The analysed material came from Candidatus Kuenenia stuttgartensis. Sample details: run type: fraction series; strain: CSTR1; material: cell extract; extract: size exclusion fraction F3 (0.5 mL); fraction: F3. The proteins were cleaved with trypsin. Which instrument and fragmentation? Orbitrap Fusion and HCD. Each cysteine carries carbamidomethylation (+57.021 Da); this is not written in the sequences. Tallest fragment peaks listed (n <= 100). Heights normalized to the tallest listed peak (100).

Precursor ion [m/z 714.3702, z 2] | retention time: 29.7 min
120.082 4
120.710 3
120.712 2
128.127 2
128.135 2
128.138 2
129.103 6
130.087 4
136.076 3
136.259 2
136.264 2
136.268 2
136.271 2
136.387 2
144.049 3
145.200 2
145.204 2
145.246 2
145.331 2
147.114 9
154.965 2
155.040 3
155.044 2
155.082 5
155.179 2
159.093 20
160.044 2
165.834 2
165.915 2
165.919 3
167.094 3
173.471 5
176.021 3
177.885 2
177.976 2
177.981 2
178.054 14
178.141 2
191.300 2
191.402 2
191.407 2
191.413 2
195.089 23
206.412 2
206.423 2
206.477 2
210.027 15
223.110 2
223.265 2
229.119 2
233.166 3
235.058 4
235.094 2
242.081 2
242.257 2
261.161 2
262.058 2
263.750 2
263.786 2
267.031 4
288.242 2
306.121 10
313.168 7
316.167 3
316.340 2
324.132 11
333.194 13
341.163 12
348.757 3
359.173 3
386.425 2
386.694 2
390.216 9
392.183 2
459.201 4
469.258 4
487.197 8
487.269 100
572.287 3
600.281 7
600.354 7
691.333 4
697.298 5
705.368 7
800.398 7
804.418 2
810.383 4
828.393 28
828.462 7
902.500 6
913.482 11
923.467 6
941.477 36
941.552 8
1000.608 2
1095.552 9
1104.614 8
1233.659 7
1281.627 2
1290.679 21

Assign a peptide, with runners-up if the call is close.
HGEYLDLLPGWK
Estimated confidence: very strong, 99%

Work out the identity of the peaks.
y(1)-H2O at 129.103; y(1)-NH3 at 130.087; imm Y at 136.076; y(1) at 147.114; PG internal at 155.082; imm W at 159.093; a(2) at 167.094; b(2) at 195.089; LD internal at 229.119; b(3)-H2O at 306.121; y(2)-NH3 at 316.167; b(3) at 324.132; y(2) at 333.194; PGW internal at 341.163; y(3) at 390.216; YLD internal at 392.183; a(4) at 459.201; y(4)-H2O at 469.258; b(4) at 487.197; y(4) at 487.269; a(5) at 572.287; b(5) at 600.281; y(5) at 600.354; b(6)-H2O at 697.298; p-H2O²⁺ at 705.368; a(7) at 800.398; b(7)-H2O at 810.383; b(7) at 828.393; y(7) at 828.462; a(8) at 913.482; b(8)-H2O at 923.467; b(8) at 941.477; y(8) at 941.552; b(10) at 1095.552; y(9) at 1104.614; y(10) at 1233.659; b(11) at 1281.627; y(11) at 1290.679

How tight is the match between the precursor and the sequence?
Calc. m/z 714.3695, error +0.9 ppm.